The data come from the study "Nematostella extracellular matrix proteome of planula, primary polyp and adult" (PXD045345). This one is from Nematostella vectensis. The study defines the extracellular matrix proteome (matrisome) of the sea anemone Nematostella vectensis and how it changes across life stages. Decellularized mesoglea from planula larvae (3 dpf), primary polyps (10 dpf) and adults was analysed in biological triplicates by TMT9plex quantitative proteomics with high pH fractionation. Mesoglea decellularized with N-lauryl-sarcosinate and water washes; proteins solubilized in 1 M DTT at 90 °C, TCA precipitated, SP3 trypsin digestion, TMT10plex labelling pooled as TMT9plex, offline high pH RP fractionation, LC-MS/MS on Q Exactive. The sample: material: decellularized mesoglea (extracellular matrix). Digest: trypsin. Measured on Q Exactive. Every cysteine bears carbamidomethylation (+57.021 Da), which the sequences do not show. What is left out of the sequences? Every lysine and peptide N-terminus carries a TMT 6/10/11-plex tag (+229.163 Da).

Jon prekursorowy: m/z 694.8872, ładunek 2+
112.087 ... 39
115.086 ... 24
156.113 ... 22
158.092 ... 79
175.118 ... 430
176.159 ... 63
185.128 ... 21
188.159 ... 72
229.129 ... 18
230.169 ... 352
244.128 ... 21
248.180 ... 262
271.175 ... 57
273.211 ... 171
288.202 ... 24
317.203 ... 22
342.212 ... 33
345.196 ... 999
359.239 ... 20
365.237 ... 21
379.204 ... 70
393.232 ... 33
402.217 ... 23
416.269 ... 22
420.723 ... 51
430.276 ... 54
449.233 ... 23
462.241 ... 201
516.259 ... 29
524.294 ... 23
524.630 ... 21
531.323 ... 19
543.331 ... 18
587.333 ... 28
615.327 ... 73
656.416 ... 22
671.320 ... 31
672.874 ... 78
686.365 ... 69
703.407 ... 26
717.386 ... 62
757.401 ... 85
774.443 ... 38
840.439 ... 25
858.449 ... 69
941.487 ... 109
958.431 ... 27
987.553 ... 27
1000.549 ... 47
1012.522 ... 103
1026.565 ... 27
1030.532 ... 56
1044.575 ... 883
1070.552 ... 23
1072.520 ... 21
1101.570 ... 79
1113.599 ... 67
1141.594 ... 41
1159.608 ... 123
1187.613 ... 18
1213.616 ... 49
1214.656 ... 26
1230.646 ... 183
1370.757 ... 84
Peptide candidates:
* DGGGVAATTAALR, probability 99%
Mods: only the fixed ones; Calculated monoisotopic mass: 1387.7622 Da; Backbone bonds with an ion: 11 of 12; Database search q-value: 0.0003; Taxon: Nematostella vectensis; Observed mass: 1387.760 Da
Ion assignments:
* 112.087 = imm(R-NH3)
* 158.092 = y1-NH3
* 175.118 = y1
* 185.128 = AL internal
* 230.169 = intact tag
* 244.128 = AAT internal
* 271.175 = y2-NH3
* 288.202 = y2
* 317.203 = a1
* 342.212 = y3-NH3
* 345.196 = b1
* 359.239 = y3
* 402.217 = b2
* 430.276 = y4
* 516.259 = b4
* 531.323 = y5
* 587.333 = a5
* 615.327 = b5
* 686.365 = b6
* 703.407 = y7
* 757.401 = b7
* 774.443 = y8
* 840.439 = b8-H2O
* 858.449 = b8
* 941.487 = b9-H2O
* 987.553 = y11
* 1012.522 = b10-H2O
* 1026.565 = y12-H2O
* 1030.532 = b10
* 1044.575 = y12
* 1101.570 = b11
* 1214.656 = b12